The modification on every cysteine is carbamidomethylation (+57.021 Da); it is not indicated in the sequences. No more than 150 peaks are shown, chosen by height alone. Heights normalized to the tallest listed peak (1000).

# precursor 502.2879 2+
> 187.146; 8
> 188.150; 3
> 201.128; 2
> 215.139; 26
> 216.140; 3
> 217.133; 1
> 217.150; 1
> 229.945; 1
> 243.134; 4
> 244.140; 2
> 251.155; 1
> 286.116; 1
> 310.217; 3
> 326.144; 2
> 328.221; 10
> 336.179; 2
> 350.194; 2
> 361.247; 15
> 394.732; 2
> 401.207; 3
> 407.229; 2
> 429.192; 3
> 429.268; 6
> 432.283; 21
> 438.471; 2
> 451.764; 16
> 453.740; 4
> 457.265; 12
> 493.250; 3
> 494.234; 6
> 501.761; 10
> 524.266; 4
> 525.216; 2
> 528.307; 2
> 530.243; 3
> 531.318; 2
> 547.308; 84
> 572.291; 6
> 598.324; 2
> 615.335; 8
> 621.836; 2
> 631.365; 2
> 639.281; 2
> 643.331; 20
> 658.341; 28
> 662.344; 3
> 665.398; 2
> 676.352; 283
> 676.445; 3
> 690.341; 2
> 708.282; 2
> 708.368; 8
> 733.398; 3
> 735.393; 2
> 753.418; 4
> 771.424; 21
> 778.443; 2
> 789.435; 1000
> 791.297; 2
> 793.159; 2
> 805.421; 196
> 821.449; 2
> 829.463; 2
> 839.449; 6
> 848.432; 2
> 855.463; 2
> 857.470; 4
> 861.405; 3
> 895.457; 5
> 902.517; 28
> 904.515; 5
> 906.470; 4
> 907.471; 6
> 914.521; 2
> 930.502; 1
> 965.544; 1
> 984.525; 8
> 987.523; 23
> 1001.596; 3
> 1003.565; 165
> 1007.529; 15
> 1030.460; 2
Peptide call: TIIEDAK[hydroxyisobutyryl]K
Estimated confidence: 0.90
Modified residues: hydroxyisobutyrylation on K7
Mass error: +1.5 ppm
Intensity explained: 82%
Bond coverage: 7 of 7
From protein: MICOS complex subunit Mic60 (Immt, Q8CAQ8)
Location: 306-313
Taxon: Mus musculus
Measured neutral mass: 1002.561 Da
Order taken from the database: none
Annotation: a2 (187.146) | b2 (215.139) | internal IE (243.134) | internal IE isotope (244.140) | b3-H2O (310.217) | b3 (328.221) | y2 (361.247) | a4 (429.268) | y3 (432.283) | y7(2+) (451.764) | b4 (457.265) | internal EDAK[hydroxyisobutyryl] (530.243) | y4 (547.308) | b5 (572.291) | a6 (615.335) | b6 (643.331) | y5-H2O (658.341) | y5 (676.352) | y6-H2O (771.424) | y6 (789.435) | a7 (829.463) | b7-H2O (839.449) | b7 (857.470) | y7 (902.517) | p (1003.565)

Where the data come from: The sample was obtained from Mus musculus. Sample conditions: material: kidney. The proteins were cleaved with trypsin. Source instrument: timsTOF Pro. Fragment m/z values are singly charged equivalents where a charge could be assigned, and as recorded otherwise.